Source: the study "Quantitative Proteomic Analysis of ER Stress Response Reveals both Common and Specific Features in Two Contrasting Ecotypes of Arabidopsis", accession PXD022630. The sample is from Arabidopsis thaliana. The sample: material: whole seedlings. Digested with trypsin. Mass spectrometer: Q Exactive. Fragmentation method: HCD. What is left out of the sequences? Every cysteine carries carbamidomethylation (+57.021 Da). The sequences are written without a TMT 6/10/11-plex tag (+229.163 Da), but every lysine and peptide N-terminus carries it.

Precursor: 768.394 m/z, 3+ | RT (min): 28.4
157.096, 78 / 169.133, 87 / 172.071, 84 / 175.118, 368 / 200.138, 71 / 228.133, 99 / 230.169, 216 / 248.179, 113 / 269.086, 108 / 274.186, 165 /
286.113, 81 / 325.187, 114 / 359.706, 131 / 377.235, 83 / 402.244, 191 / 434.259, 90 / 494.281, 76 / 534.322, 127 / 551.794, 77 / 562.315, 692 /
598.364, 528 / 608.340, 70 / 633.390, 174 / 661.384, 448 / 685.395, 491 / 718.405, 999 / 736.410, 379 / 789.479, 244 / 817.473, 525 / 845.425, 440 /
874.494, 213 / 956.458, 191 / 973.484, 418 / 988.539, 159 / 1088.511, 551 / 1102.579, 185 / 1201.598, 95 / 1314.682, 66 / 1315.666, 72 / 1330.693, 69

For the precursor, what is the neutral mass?
The neutral mass is 2302.160 Da, from (m/z − 1.00728) × 3.

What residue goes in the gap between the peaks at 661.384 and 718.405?
It works out to 57.021, which fits glycine (G) (residue mass 57.021).

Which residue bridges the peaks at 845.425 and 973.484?
The gap equals 128.059 and corresponds to glutamine (Q), which has a residue mass of 128.059.

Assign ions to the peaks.
| m/z | ion |
|---|---|
| 157.096 | int. VG |
| 172.071 | int. GN |
| 175.118 | y1 |
| 200.138 | int. QV-CO |
| 228.133 | int. QV |
| 230.169 | whole tag |
| 274.186 | y2 |
| 286.113 | int. GNN |
| 325.187 | int. PVQ |
| 377.235 | b1 |
| 402.244 | y3 |
| 434.259 | b2 |
| 534.322 | a3 |
| 562.315 | b3 |
| 598.364 | y5 |
| 633.390 | a4 |
| 661.384 | b4 |
| 685.395 | y6 |
| 718.405 | b5 |
| 789.479 | a6 |
| 817.473 | b6 |
| 845.425 | y7 |
| 874.494 | b7 |
| 956.458 | y8-NH3 |
| 973.484 | y8 |
| 988.539 | b8 |
| 1088.511 | y9 |
| 1102.579 | b9 |
| 1201.598 | y10 |
| 1330.693 | b11 |

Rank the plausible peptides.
{"FGQVGVGNNLDQCSPVQVR": "very strong"}

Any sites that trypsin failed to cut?
None.

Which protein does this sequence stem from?
Ultraviolet-B receptor UVR8 (UVR8, Q9FN03), residues 305 to 323.

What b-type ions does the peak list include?
b1, b2, b3, b4, b5, b6, b7, b8, b9 and b11.